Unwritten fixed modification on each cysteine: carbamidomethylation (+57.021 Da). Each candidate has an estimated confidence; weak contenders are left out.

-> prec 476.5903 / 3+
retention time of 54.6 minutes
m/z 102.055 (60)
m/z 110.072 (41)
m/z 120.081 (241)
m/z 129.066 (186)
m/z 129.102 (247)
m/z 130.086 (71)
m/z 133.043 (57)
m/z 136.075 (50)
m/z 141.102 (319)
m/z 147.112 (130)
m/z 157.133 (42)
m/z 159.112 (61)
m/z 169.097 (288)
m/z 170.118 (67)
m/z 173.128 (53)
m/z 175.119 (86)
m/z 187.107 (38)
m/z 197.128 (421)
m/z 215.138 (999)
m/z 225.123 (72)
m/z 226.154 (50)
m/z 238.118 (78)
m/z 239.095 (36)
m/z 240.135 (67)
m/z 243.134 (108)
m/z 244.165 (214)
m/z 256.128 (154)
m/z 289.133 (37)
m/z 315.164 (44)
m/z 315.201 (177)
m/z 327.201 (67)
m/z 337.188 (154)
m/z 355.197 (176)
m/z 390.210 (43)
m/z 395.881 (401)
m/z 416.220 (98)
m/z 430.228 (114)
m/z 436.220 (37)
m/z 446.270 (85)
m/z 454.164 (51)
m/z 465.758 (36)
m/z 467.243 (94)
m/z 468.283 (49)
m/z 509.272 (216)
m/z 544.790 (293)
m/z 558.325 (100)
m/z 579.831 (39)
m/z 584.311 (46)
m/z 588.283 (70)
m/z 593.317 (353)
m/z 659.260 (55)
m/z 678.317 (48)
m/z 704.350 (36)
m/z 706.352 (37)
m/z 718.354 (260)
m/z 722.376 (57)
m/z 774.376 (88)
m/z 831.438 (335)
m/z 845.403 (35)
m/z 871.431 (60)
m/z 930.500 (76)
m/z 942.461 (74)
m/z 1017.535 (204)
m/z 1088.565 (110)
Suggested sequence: EIPASVICKDAPK 99%
PTMs: only the fixed ones
Chemical formula: C62H106N16O20S
Calculated monoisotopic mass: 1426.7490 Da
Organism: Bacillus atrophaeus
Precursor neutral mass: 1426.749 Da
Order not shown by the fragments: E1-I2
What each peak is:
* 215.138 = a2
* 395.881 = y11^3+
* 593.317 = y11^2+
* 831.438 = y7
* 141.102 = int. PA-CO
* 544.790 = y10^2+
* 169.097 = int. PA
* 718.354 = y6
* 129.102 = y1-H2O
* 509.272 = y9^2+
* 244.165 = y2
* 1017.535 = y9
* 315.201 = y3
* 355.197 = int. PASV
* 256.128 = int. PAS
* 147.112 = y1
* 430.228 = y4
* 1088.565 = y10
* 243.134 = b2
* 558.325 = y5
* 416.220 = y7^2+
* 238.118 = int. PAS-H2O
* 930.500 = y8
* 225.123 = b2-H2O
* 130.086 = y1-NH3
* 159.112 = int. SV-CO
* 102.055 = a1
* 133.043 = C(cam) immonium
* 226.154 = y2-H2O
* 468.283 = int. PASVI
* 584.311 = y11-H2O^2+
* 315.164 = int. KDA
* 187.107 = int. SV
* 289.133 = int. CK
* 465.758 = y8^2+

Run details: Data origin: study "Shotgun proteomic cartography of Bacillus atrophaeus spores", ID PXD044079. This one is from Bacillus atrophaeus ATCC 9372. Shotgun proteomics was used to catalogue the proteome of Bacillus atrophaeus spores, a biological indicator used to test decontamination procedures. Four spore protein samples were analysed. Recorded for this sample: strain: ATCC 9372; material: spores; extract: SDS-PAGE single band, trypsin digest. The peptides result from digestion with trypsin. The spectra were recorded on Q Exactive HF.